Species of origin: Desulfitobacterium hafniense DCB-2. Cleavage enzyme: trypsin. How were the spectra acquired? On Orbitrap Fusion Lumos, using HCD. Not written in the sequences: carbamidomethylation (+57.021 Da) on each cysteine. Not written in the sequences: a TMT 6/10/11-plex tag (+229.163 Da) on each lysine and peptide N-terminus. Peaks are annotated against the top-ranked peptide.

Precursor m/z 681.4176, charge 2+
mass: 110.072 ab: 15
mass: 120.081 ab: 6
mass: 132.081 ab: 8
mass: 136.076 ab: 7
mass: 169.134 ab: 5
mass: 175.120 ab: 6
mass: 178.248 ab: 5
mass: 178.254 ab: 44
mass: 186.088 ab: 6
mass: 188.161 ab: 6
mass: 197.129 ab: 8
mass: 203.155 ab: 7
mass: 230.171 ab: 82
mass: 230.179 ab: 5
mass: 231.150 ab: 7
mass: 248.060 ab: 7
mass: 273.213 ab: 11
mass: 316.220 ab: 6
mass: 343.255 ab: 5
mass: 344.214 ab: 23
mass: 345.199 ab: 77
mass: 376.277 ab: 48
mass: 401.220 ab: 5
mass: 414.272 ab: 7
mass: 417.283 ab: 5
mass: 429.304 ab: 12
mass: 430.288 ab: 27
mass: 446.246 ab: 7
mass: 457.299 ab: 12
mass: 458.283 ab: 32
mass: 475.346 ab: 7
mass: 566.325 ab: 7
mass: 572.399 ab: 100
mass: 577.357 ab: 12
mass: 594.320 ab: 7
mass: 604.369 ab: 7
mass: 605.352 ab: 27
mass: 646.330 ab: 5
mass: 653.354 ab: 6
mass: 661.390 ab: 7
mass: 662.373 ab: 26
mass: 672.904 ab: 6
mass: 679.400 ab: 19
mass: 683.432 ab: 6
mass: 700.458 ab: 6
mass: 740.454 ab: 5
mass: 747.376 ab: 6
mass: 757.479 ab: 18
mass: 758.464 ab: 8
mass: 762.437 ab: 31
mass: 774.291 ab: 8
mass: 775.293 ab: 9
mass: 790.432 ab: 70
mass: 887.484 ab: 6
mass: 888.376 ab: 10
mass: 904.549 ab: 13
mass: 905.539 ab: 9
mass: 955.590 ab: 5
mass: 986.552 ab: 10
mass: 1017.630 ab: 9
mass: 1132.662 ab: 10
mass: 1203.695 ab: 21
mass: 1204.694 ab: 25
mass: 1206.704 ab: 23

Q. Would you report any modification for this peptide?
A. Yes. Modification(s): deamidation on N1.

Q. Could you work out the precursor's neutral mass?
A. 1360.821 Da, which is the difference m/z − 1.00728 multiplied by 2.

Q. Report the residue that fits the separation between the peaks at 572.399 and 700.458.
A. Between the peaks lies a gap of 128.059, matching glutamine (Q), for which the residue mass is 128.059.

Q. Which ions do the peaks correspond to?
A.
* 376.277 = y1 +K
* 475.346 = y2 +V
* 572.399 = y3 +P
* 700.458 = y4 +Q
* 757.479 = y5 +G
* 904.549 = y6 +F
* 1017.630 = y7 +I
* 345.199 = b1 +N(deam)
* 458.283 = b2 +I
* 605.352 = b3 +F
* 662.373 = b4 +G
* 790.432 = b5 +Q
* 887.484 = b6 +P
* 986.552 = b7 +V
* 683.432 = y4-NH3
* 740.454 = y5-NH3
* 430.288 = a2
* 577.357 = a3
* 762.437 = a5
* 672.904 = parent-NH3++
* 169.134 = int PV-CO
* 186.088 = int GQ
* 197.129 = int PV
* 120.081 = immonium F
* 230.171 = cleaved tag

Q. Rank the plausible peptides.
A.
#1 N(deam)IFGQPVK (confidence 99%)

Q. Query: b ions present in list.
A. b1, b2, b3, b4, b5, b6 and b7.

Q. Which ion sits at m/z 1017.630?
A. Assignment for m/z 1017.630: y7, i.e. the last 7 residues (IFGQPVK), charge 1+.

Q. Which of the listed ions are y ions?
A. y1, y2, y3, y4, y5, y6 and y7.

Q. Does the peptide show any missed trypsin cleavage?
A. No missed cleavages.